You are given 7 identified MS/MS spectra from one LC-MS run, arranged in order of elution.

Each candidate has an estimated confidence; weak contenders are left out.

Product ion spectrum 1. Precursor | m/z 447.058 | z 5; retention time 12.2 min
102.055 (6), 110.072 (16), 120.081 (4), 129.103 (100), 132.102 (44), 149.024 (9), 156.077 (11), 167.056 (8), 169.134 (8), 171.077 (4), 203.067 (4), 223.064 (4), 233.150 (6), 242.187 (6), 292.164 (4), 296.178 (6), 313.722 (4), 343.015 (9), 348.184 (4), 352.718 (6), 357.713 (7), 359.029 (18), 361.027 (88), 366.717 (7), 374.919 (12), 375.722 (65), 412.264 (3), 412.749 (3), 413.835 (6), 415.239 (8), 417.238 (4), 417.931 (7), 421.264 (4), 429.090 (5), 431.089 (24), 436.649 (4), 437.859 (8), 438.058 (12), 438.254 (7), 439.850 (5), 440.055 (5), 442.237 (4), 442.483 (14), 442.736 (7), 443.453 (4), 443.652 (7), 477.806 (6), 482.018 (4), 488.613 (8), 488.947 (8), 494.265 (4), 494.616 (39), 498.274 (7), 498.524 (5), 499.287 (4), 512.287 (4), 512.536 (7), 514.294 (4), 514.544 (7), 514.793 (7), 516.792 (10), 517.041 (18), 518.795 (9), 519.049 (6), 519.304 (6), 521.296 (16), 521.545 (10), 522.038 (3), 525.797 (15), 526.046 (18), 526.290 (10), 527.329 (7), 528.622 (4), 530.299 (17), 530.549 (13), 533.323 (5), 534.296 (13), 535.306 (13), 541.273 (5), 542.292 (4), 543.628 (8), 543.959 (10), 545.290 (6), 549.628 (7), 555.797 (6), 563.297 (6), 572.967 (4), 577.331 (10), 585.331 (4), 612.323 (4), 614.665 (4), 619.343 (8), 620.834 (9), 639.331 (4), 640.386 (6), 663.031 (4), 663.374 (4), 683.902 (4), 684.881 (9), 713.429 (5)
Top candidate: LKKKQAEKPVESDSKKSSTL (0.99)
Labelled peaks: [(102.055, "Imm-E"), (132.102, "y1"), (233.150, "y2"), (242.187, "b2"), (313.722, "b5++"), (366.717, "y7-H2O++"), (375.722, "y7++"), (443.453, "prec-H2O^5"), (443.652, "prec-NH3^5"), (477.806, "b8++"), (494.616, "b13+++"), (535.306, "y5"), (541.273, "y10++"), (639.331, "y12++"), (640.386, "b11++"), (683.902, "b12++")]

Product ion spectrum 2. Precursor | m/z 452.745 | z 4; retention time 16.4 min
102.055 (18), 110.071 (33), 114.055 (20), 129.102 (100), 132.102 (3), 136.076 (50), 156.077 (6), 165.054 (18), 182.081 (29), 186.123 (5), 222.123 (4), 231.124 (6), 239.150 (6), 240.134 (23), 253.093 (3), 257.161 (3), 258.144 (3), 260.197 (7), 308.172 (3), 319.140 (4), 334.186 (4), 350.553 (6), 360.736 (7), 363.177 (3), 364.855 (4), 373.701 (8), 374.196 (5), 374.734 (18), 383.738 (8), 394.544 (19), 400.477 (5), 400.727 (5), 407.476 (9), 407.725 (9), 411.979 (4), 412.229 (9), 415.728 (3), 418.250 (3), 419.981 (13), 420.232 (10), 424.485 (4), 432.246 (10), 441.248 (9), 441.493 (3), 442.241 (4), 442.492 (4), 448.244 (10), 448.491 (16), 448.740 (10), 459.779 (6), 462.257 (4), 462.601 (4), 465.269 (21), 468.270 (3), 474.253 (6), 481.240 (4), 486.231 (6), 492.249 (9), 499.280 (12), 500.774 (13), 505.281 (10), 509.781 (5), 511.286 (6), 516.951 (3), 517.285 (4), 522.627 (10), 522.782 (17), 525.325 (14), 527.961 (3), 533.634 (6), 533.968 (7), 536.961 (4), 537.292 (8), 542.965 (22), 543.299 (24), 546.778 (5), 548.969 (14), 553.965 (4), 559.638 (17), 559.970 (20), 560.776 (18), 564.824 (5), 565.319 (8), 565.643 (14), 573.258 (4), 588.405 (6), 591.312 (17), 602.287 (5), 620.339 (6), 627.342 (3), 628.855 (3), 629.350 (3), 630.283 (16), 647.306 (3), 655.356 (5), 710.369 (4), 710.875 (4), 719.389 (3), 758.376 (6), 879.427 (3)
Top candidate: [+42.0106]-AEKQKHDGRVKIGHY (0.99)
Labelled peaks: [(102.055, "Imm-E"), (110.071, "Imm-H"), (114.055, "b1"), (136.076, "Imm-Y"), (182.081, "y1"), (308.172, "internal-IGH"), (319.140, "y2"), (364.855, "b9+++"), (373.701, "b6-H2O++"), (374.196, "b6-NH3++"), (394.544, "y10+++"), (424.485, "y14++++"), (448.244, "prec-H2O++++"), (448.491, "prec-NH3++++"), (448.740, "prec-NH3++++ 13C"), (465.269, "y8++"), (481.240, "b4-H2O"), (522.627, "y13+++"), (522.782, "y9++"), (542.965, "b14+++"), (543.299, "b14+++ 13C"), (546.778, "b9++"), (565.643, "y14+++"), (591.312, "y10++"), (627.342, "b5"), (655.356, "y11++"), (710.875, "y12-NH3++"), (719.389, "y12++"), (879.427, "b7")]

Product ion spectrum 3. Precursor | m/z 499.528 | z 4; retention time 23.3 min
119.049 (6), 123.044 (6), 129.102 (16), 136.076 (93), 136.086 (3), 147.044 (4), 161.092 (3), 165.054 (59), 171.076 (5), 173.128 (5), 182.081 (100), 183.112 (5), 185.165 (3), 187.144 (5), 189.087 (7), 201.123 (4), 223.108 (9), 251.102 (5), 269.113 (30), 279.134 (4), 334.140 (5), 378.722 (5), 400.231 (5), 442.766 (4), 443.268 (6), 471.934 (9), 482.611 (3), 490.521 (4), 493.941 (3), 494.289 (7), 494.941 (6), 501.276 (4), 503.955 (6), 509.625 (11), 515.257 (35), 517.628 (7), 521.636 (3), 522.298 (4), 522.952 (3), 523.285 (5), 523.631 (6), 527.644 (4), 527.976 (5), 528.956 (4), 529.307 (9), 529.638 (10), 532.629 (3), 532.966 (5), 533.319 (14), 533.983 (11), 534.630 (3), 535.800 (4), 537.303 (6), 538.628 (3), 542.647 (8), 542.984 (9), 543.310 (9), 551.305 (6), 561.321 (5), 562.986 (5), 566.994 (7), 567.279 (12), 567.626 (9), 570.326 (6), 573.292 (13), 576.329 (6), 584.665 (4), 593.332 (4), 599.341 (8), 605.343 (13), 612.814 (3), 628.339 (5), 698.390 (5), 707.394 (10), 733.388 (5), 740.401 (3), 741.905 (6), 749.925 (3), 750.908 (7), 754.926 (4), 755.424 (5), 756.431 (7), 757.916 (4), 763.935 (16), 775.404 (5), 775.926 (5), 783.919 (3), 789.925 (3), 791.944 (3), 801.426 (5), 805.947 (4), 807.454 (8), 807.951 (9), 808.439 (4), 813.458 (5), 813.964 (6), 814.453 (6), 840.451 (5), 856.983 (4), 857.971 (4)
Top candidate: DRKDIKKGEKNTIVTSY (0.99)
Labelled peaks: [(136.076, "Imm-Y"), (161.092, "internal-TS-CO"), (171.076, "internal-TS-H2O"), (173.128, "internal-VT-CO"), (182.081, "y1"), (183.112, "internal-VT-H2O"), (189.087, "internal-TS"), (201.123, "internal-VT"), (251.102, "y2-H2O"), (269.113, "y2"), (378.722, "b6++"), (400.231, "b3"), (442.766, "b7++"), (471.934, "b12+++"), (494.289, "y13+++"), (509.625, "b13+++"), (515.257, "b4"), (532.629, "y14+++"), (532.966, "y14+++ 13C"), (535.800, "b9++"), (542.647, "b14+++"), (542.984, "b14+++ 13C"), (576.329, "b15+++"), (605.343, "b16+++"), (628.339, "b5"), (698.390, "b12-H2O++"), (707.394, "b12++"), (754.926, "b13-H2O++"), (755.424, "b13-NH3++"), (756.431, "b6"), (763.935, "b13++"), (789.925, "y14-NH3++"), (813.458, "b14++"), (813.964, "b14++ 13C")]

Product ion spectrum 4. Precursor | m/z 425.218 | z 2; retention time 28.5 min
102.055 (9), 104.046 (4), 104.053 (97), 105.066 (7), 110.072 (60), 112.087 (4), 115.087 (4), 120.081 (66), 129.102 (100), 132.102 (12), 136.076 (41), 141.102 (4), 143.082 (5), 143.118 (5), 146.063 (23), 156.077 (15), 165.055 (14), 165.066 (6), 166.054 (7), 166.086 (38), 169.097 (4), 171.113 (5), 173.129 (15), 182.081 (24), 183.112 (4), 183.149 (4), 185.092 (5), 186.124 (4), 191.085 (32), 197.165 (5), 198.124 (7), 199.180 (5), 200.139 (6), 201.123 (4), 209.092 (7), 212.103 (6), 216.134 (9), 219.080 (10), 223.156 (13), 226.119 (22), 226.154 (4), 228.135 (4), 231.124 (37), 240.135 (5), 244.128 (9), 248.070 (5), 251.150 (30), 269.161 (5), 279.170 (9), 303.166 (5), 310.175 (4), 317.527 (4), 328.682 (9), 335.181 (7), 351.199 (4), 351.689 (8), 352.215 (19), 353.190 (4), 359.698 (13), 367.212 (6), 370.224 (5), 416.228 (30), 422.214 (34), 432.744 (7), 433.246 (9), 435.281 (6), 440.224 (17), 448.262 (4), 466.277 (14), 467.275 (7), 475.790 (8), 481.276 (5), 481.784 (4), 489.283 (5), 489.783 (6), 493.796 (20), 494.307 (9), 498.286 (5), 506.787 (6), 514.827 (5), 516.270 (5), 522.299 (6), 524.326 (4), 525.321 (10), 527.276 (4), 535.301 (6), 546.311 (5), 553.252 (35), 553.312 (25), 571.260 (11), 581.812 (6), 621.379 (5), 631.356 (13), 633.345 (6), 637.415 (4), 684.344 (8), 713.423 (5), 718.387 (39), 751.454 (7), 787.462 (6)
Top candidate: MSSKHIF (0.98)
Labelled peaks: [(104.053, "Imm-M"), (110.072, "Imm-H"), (120.081, "Imm-F"), (166.086, "y1"), (191.085, "a2"), (209.092, "b4-NH3++"), (219.080, "b2"), (279.170, "y2"), (303.166, "internal-SSK"), (335.181, "internal-SKH-H2O"), (353.190, "internal-SKH"), (359.698, "y6++"), (416.228, "y3"), (440.224, "internal-SSKH"), (466.277, "internal-SKHI"), (553.252, "b5-H2O"), (571.260, "b5"), (631.356, "y5"), (684.344, "b6"), (718.387, "y6")]

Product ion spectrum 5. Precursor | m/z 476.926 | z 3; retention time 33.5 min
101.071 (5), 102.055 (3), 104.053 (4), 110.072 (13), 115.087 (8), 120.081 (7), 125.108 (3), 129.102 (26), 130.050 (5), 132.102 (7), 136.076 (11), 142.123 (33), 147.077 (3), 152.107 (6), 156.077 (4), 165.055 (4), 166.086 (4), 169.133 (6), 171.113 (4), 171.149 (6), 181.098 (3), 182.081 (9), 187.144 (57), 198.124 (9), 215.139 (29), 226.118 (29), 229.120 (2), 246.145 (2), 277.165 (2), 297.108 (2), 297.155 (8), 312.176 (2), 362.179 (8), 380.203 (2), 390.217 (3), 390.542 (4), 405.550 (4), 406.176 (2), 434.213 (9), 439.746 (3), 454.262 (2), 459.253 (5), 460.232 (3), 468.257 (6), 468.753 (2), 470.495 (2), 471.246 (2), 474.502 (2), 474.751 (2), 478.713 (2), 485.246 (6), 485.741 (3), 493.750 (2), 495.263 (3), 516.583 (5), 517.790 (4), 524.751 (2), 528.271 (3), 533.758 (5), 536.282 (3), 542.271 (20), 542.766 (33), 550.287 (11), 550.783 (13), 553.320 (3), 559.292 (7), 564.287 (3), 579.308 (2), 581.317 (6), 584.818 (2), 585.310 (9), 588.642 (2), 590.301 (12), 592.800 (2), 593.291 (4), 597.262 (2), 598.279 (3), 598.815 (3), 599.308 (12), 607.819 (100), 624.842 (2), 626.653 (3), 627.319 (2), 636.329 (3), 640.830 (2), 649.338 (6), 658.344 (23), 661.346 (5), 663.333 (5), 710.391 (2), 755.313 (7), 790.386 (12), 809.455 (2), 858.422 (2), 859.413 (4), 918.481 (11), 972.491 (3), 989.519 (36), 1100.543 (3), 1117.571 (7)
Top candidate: ITPQAKERVC[+57.0215]NL (0.99)
Labelled peaks: [(101.071, "Imm-Q"), (102.055, "Imm-E"), (132.102, "y1"), (187.144, "a2"), (198.124, "internal-PQ-CO"), (215.139, "b2"), (226.118, "internal-PQ"), (229.120, "y2-NH3"), (246.145, "y2"), (297.155, "internal-PQA"), (405.550, "y10+++"), (406.176, "y3"), (471.246, "prec-NH3+++"), (495.263, "y8++"), (550.287, "y9-H2O++"), (550.783, "y9-NH3++"), (559.292, "y9++"), (598.815, "y10-H2O++"), (599.308, "y10-NH3++"), (607.819, "y10++"), (640.830, "b11-NH3++"), (649.338, "b11++"), (658.344, "y11++"), (661.346, "y5"), (710.391, "internal-PQAKER"), (790.386, "y6"), (918.481, "y7"), (972.491, "y8-NH3"), (989.519, "y8"), (1100.543, "y9-NH3"), (1117.571, "y9")]

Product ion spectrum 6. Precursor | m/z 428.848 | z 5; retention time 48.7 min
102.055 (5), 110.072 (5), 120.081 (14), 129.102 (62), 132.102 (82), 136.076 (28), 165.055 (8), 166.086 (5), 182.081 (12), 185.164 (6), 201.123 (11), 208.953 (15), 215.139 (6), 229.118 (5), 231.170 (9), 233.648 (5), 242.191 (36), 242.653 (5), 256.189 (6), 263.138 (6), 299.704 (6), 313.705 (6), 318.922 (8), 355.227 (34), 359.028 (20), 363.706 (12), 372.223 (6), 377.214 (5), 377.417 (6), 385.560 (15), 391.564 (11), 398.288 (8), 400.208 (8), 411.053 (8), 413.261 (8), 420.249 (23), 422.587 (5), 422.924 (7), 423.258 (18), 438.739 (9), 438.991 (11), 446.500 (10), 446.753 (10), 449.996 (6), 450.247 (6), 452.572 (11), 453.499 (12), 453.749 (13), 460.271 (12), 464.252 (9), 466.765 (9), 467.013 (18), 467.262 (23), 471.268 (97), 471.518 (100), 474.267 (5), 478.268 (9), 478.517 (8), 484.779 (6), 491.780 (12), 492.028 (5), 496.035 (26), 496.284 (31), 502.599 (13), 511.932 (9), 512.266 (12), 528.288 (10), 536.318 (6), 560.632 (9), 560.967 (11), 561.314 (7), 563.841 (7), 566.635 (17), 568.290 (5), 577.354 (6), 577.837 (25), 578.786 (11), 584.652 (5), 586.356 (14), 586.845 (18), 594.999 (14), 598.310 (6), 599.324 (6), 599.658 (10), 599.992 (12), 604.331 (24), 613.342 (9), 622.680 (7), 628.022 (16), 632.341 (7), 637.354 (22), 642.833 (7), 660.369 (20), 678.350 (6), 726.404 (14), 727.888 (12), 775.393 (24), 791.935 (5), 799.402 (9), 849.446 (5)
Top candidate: RQKAEADKNDKAVKDLVVL (0.99)
Labelled peaks: [(102.055, "Imm-E"), (132.102, "y1"), (231.170, "y2"), (233.648, "b4-H2O++"), (242.653, "b4++"), (400.208, "b7++"), (413.261, "b3"), (452.572, "b12+++"), (464.252, "b8++"), (512.266, "b9-H2O++"), (528.288, "b14+++"), (566.635, "b15+++"), (578.786, "b10++"), (604.331, "b16+++"), (613.342, "b5"), (637.354, "b17+++"), (642.833, "b11++"), (678.350, "b12++"), (727.888, "b13++"), (791.935, "b14++"), (799.402, "b7"), (849.446, "b15++")]
Likely interfering peptide: RKIIDSVRGEL/3 at m/z 429.26, with b3 398.288, y4 474.267, y6 660.369, y7 775.393

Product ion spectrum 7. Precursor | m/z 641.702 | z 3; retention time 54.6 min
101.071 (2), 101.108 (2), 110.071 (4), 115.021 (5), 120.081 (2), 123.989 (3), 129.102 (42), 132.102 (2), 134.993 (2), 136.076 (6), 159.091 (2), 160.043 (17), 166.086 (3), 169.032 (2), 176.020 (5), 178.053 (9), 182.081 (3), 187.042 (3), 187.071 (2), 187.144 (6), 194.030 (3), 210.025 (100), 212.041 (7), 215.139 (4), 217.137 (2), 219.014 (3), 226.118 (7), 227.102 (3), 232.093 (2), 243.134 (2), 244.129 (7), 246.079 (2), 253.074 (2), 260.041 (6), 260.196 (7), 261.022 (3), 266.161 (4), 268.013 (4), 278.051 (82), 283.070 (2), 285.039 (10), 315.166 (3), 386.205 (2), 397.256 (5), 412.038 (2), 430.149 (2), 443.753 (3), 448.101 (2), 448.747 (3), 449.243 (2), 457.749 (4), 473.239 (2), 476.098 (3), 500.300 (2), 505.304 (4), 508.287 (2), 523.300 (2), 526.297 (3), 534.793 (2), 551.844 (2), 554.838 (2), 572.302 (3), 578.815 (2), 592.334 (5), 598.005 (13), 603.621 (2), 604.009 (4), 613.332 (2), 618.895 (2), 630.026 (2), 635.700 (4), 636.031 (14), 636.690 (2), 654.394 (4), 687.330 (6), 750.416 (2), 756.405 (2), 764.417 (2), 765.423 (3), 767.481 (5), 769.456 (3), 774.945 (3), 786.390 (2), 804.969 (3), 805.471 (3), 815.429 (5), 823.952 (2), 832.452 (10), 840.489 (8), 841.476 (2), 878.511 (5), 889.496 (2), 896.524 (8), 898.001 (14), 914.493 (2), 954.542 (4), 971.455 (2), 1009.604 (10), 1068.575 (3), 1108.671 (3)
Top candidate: KDAASVDKVLELKEHKL (0.99)
Labelled peaks: [(101.108, "a1"), (110.071, "Imm-H"), (132.102, "y1"), (226.118, "b2-H2O"), (227.102, "b2-NH3"), (244.129, "b2"), (260.196, "y2"), (315.166, "b3"), (386.205, "b4"), (397.256, "y3"), (448.747, "b9-H2O++"), (449.243, "b9-NH3++"), (457.749, "b9++"), (473.239, "b5"), (505.304, "y8++"), (508.287, "y4-H2O"), (523.300, "internal-KEHK"), (526.297, "y4"), (554.838, "y9++"), (572.302, "b6"), (578.815, "b11++"), (618.895, "y10++"), (635.700, "prec-H2O+++"), (636.031, "prec-NH3+++"), (654.394, "y5"), (687.330, "b7"), (767.481, "y6"), (769.456, "y13++"), (804.969, "y14++"), (805.471, "y14++ 13C"), (815.429, "b8"), (823.952, "b15-NH3++"), (832.452, "b15++"), (840.489, "y15++"), (878.511, "y7-H2O"), (889.496, "y16-NH3++"), (896.524, "y7"), (898.001, "y16++"), (914.493, "b9"), (1009.604, "y8"), (1108.671, "y9")]

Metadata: Species sampled: Homo sapiens. Experimental condition: material: prefrontal cortex, sarkosyl-insoluble filament extract; clinical group: FTLD-TDP type C; extract: sarkosyl-insoluble, chymotrypsin digest; fraction: 3. Digest: chymotrypsin. Fragmentation by HCD; spectra measured on Q Exactive Plus.